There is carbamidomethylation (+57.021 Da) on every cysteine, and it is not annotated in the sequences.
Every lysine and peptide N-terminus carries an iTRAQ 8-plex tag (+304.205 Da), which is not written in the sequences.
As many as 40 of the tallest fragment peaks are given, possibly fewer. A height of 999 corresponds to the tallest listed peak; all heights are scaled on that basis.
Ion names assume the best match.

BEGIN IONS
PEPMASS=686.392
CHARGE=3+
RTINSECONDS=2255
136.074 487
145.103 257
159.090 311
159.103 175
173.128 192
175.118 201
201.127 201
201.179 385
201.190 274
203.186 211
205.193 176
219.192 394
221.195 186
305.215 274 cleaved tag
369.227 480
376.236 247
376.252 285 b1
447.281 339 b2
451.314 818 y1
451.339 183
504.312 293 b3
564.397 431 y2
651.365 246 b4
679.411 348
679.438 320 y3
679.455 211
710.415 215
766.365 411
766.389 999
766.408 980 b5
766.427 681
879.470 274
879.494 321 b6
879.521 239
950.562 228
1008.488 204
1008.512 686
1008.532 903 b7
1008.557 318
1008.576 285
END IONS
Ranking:
- AAGFDLEVATVDLK | 99%
Mods: only the fixed ones; Molecular formula: C79[13C]14H153N21[15N]2O28; Calculated monoisotopic mass: 2056.1666 Da; Explained intensity: 36%; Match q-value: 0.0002; Source protein: Glycine cleavage system P protein (Ahy_B06g085827, A0A444YVR3); Residues: 260-273; Neutral mass: 2056.154 Da

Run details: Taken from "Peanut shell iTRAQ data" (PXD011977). Biological source: Arachis hypogaea. Sample conditions: run type: fraction series; material: shell; extract: high-pH reversed-phase peptide fraction; itraq channels: mixed treatment conditions. Digestion of the proteins employed trypsin. Instrument of acquisition: TripleTOF 5600.